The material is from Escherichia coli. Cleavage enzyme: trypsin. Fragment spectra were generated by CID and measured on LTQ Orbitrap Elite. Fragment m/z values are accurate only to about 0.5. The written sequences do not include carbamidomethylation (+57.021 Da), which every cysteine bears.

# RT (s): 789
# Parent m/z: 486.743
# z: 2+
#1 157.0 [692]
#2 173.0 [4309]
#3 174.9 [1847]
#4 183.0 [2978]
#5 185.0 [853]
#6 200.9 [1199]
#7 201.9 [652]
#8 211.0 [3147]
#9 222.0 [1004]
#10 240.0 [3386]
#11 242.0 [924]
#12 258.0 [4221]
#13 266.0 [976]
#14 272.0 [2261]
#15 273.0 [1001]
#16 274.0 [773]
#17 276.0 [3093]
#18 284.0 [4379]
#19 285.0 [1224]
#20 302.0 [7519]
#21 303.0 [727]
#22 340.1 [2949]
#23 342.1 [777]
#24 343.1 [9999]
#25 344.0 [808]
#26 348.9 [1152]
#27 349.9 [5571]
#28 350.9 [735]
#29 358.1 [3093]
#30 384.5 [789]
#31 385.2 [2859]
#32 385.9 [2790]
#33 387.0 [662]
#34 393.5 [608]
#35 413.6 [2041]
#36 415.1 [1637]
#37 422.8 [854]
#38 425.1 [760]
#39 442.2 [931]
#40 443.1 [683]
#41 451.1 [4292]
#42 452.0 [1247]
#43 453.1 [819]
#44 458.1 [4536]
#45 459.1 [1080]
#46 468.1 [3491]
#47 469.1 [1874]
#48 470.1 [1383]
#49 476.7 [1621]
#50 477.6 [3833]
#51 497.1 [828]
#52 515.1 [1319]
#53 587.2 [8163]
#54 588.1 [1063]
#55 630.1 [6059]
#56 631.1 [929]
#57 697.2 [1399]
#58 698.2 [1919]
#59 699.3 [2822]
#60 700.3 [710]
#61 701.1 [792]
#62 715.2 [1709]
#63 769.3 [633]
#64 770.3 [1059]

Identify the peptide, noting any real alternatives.
AGEKEDAPR
Certainty: 99%
Competing matches: none in contention

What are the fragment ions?
174.9 = y1 +R | 272.0 = y2 +P | 343.1 = y3 +A | 458.1 = y4 +D | 587.2 = y5 +E | 715.2 = y6 +K | 358.1 = y6++ | 422.8 = y7++ +E | 451.1 = y8++ +G | 258.0 = b3 +AGE | 385.9 = b4 +K | 515.1 = b5 +E | 630.1 = b6 +D | 701.1 = b7 +A | 157.0 = y1-H2O | 697.2 = y6-H2O | 698.2 = y6-NH3 | 240.0 = b3-H2O | 497.1 = b5-H2O | 770.3 = a8 | 477.6 = prec-H2O++ | 387.0 = b4 iso1 | 459.1 = y4 iso1 | 588.1 = y5 iso1 | 631.1 = b6 iso1

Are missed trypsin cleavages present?
The chain stayed uncut after K4, which makes 1.

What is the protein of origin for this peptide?
RNA chaperone ProQ (proQ, Q8XCM4), residues 128 to 136.